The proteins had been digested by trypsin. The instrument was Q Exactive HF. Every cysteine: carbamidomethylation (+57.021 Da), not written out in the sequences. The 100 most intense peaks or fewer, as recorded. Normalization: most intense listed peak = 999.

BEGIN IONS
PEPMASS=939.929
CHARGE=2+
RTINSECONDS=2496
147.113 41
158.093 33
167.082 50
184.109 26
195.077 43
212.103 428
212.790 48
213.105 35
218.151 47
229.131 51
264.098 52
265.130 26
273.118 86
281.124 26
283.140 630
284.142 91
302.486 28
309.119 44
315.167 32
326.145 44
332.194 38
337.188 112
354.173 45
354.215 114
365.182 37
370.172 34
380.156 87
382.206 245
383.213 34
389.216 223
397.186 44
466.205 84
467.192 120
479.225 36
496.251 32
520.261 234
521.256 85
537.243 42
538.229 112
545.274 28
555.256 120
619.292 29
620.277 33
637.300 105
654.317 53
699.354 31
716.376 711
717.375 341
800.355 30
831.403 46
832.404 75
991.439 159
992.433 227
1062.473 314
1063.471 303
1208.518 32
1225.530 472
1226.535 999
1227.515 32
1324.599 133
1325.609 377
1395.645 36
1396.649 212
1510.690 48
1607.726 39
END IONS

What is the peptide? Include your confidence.
ASNPNAVYACDPVMGNAK, probability 0.99

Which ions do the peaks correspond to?
| m/z | ion |
|---|---|
| 147.11 | y1 +K |
| 218.15 | y2 +A |
| 332.19 | y3 +N |
| 389.22 | y4 +G |
| 520.26 | y5 +M |
| 716.38 | y7 +PV |
| 831.40 | y8 +D |
| 991.44 | y9 +C |
| 1062.47 | y10 +A |
| 1225.53 | y11 +Y |
| 1324.60 | y12 +V |
| 1395.65 | y13 +A |
| 273.12 | b3 +ASN |
| 370.17 | b4 +P |
| 555.26 | b6 +NA |
| 654.32 | b7 +V |
| 315.17 | y3-NH3 |
| 699.35 | y7-NH3 |
| 1208.52 | y11-NH3 |
| 466.21 | b5-H2O |
| 467.19 | b5-NH3 |
| 537.24 | b6-H2O |
| 538.23 | b6-NH3 |
| 637.30 | b7-NH3 |
| 800.36 | b8-NH3 |
| 184.11 | NP-CO internal |
| 212.10 | NP internal |
| 283.14 | PNA internal |
| 326.15 | NPN internal |
| 397.19 | NPNA internal |
| 545.27 | PNAVY internal |
| 213.11 | NP internal M+1 |
| 284.14 | PNA internal M+1 |
| 717.38 | y7 M+1 |
| 1063.47 | y10 M+1 |

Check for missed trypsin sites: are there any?
No, none.

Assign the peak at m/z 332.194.
m/z: 332.194 | Ion: y3 | Description: the last 3 residues (NAK), charge 1+

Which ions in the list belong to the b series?
b3, b4, b6 and b7.